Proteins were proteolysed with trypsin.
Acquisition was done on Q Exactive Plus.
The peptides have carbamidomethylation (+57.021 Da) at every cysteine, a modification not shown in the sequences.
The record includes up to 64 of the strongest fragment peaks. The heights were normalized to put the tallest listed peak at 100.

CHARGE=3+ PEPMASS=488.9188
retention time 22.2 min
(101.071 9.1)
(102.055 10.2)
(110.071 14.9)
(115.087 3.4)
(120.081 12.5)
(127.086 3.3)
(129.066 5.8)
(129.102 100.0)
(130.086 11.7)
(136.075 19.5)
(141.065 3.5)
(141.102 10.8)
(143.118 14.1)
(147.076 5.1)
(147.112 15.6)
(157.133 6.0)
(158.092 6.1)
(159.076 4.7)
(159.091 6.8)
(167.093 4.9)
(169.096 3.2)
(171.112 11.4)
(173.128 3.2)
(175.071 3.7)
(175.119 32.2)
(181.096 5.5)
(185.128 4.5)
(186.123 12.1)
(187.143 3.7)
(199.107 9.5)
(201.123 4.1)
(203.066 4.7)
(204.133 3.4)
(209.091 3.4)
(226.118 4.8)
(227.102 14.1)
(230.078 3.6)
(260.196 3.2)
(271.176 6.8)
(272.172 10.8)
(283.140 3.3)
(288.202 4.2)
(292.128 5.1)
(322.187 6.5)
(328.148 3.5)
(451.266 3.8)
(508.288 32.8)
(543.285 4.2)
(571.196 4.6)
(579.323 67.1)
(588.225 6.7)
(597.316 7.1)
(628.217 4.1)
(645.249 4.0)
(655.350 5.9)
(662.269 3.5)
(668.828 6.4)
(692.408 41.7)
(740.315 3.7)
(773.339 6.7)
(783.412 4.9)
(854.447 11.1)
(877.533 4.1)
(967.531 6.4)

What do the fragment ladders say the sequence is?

Neutral mass 1463.735 Da (precursor m/z 488.9188, 3+).

With water plus a proton (19.018) as the starting point, the y ladder from the C-terminus reads:
y1 175.119: +156.101 = R
y2 288.202: +113.083 = L/I
y3 451.266: +163.064 = Y
y4 508.288: +57.022 = G
y5 579.323: +71.035 = A
y6 692.408: +113.085 = L/I
y8 877.533: +185.125 = a gap that fits G + K (order open)
Between the last y ion and the whole peptide (MH+): 587.21 = an open gap

b-ion series, N-terminus onward, starting at 1.007 (a proton):
b? 588.225: +587.218 = an open gap
b? 645.249: +57.024 = G
b? 773.339: +128.090 = K

These singly charged ions give only part of the sequence: {587.218}GKLAGYLR. Leu and Ile weigh the same, so both are written L.

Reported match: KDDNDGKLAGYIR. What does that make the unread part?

587.218 Da is KDDND, whose residues add up to 587.219.
Its calculated mass is 1463.737 Da, and the precursor gives 1463.735.

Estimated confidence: confident, 99%
Interpreted peaks:
101.071 int(AG-CO)
129.066 int(AG)
136.075 immonium Y
157.133 int(LA-CO)
158.092 y_1-NH3+
175.119 y_1+
185.128 int(LA)
186.123 int(GK)
226.118 b_2-H2O+
227.102 b_2-NH3+
230.078 int(DN)
271.176 y_2-NH3+
288.202 y_2+
292.128 int(AGY)
451.266 y_3+
508.288 y_4+
571.196 b_5-NH3+
579.323 y_5+
588.225 b_5+
628.217 b_6-NH3+
645.249 b_6+
668.828 y_12++
692.408 y_6+
773.339 b_7+
877.533 y_8+